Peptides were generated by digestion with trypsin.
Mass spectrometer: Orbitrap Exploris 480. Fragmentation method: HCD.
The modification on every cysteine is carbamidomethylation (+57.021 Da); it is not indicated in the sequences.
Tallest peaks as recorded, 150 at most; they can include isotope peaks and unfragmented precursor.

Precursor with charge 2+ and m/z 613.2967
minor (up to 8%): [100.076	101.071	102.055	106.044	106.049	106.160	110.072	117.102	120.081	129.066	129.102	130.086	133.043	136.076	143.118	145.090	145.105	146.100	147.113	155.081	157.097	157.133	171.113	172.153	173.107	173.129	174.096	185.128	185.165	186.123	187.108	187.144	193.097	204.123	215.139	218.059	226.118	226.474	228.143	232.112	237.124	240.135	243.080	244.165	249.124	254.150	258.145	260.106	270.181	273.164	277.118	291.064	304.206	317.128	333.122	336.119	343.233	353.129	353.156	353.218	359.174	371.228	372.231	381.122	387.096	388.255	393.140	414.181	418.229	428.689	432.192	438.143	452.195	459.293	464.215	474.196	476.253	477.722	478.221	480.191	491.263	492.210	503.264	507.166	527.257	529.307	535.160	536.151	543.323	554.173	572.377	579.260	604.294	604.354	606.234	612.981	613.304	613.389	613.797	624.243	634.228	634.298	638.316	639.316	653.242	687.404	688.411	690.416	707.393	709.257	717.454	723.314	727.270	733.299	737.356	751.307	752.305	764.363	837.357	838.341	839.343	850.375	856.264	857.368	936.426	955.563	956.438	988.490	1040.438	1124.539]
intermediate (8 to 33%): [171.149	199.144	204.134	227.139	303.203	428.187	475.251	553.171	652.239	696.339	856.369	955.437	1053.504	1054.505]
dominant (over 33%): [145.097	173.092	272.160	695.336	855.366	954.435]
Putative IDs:
- TAVVCGYGDVGK, 99%
Elemental formula: C52H84N14O18S
Monoisotopic mass: 1224.5809 Da
Mass error: -1.7 ppm
Organism: Streptomyces albidoflavus
Residues the ladder does not order: none
Fragment ions: y1-18 (129.10); y1-17 (130.09); C(cam) immonium (133.04); Y immonium (136.08); int(AV-28) (143.12); a2 (145.10); a2 isotope (146.10); y1 (147.11); b2-18 (155.08); int(VG) (157.10); int(AV) (171.11); int(VV-28) (171.15); int(VV-28) isotope (172.15); b2 (173.09); b2 isotope (174.10); y2-18 (186.12); y2-17 (187.11); int(VV) (199.14); y2 (204.13); int(CG) (218.06); int(VC-28) (232.11); a3 (244.17); b3-18 (254.15); int(VC) (260.11); int(AVV) (270.18); b3 (272.16); b3 isotope (273.16); y3 (303.20); y3 isotope (304.21); int(VCG) (317.13); int(YGD) (336.12); a4 (343.23); b4-18 (353.22); int(VVC) (359.17); b4 (371.23); b4 isotope (372.23); int(CGY) (381.12); int(GYGD) (393.14); y4 (418.23); y8^2+ (428.19); y8^2+ isotope (428.69); int(CGYG) (438.14); y5 (475.25); y5 isotope (476.25); y9^2+ (477.72); y9^2+ isotope (478.22); int(VCGY) (480.19); y10^2+ (527.26); precursor-18^2+ (604.29); y6 (638.32); y6 isotope (639.32); y7 (695.34); y7 isotope (696.34); y8-18 (837.36); y8-17 (838.34); y8-17 isotope (839.34); y8 (855.37); y8 isotope (856.37); y8 2nd isotope (857.37); y9-18 (936.43); y9 (954.44); y9 isotope (955.44); y9 2nd isotope (956.44); y10 (1053.50); y10 isotope (1054.51); y11 (1124.54)